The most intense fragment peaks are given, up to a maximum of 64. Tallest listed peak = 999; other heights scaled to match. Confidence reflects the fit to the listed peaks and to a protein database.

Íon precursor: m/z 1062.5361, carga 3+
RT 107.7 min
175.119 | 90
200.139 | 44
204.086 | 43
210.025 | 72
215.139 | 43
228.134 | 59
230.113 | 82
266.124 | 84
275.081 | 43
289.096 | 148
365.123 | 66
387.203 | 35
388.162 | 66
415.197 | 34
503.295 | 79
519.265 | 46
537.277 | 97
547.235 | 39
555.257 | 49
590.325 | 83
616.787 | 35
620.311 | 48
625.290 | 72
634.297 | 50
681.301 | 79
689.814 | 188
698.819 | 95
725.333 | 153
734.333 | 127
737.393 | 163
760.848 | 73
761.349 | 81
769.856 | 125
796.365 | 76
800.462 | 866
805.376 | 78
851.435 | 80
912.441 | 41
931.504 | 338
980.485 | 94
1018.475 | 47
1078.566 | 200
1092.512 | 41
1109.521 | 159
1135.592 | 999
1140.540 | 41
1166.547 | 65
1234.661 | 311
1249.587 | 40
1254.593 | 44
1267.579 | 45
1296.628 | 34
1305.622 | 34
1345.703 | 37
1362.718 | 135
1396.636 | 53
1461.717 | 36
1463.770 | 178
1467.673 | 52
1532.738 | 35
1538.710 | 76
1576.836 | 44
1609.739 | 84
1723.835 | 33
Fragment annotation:
175.119  y1
200.139  int. QV-CO
204.086  b4-NH3^2
215.139  int. TI
228.134  int. QV
230.113  int. TQ
266.124  b2
503.295  y4
519.265  b5-H2O
537.277  b5
590.325  y5
620.311  b6-H2O
625.290  b12-H2O^2
634.297  b12^2
689.814  b13-H2O^2
698.819  b13^2
725.333  b14-H2O^2
734.333  b14^2
737.393  b7
760.848  b15-H2O^2
761.349  b15-NH3^2
769.856  b15^2
796.365  b16-H2O^2
800.462  y7
805.376  b16^2
851.435  b8
912.441  b18^2
931.504  y8
980.485  b9
1078.566  y9
1109.521  b10
1135.592  y10
1166.547  b11
1234.661  y11
1249.587  b12-H2O
1267.579  b12
1345.703  y12-NH3
1362.718  y12
1396.636  b13
1463.770  y13
1467.673  b14
1538.710  b15
1576.836  y14
1609.739  b16
Putative peptide: HQGTITVNEEGTEAAALTQVGFMPLSSQIR (prob. 99%)
PTMs: none | Formula: C136H221N39O47S | Matched intensity: 85% | Backbone bonds with an ion: 22 of 29 | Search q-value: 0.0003 | Neutral mass: 3184.586 Da

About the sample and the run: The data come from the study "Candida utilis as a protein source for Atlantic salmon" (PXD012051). This one is from Salmo salar. Sample conditions: material: blood plasma. Protein digestion was performed with trypsin. Instrument for these spectra: Q Exactive.